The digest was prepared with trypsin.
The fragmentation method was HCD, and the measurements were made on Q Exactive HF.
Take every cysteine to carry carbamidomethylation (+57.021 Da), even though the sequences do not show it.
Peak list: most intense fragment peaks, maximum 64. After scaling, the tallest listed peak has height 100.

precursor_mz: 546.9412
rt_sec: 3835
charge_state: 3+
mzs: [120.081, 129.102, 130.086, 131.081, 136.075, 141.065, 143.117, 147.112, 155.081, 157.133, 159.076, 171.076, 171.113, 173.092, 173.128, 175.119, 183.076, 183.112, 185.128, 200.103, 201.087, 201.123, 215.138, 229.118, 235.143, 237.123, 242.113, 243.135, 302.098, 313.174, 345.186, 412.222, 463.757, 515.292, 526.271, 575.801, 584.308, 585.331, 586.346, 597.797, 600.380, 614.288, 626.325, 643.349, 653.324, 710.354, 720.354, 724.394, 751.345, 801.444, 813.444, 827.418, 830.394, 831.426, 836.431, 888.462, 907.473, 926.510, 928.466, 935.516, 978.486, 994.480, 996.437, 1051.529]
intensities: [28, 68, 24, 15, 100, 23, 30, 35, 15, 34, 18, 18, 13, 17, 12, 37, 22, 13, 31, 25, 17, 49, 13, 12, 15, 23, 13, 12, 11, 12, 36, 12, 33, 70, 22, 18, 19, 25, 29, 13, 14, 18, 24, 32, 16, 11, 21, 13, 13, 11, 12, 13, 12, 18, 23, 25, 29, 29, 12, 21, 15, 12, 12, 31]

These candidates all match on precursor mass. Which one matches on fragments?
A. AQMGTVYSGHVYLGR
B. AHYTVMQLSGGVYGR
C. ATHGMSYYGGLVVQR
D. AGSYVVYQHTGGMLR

Select A (AQMGTVYSGHVYLGR). b and y ions with a match: 10 for A, 1 for B, 2 for C and 1 for D.

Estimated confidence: very strong
What each peak is:
y1	175.119
y7	801.444
y8	888.462
y9	1051.529
y9++	526.271
y10++	575.801
y11++	626.325
y13++	720.354
b2	200.103
b7	751.345
b2-NH3	183.076
Y immonium	136.075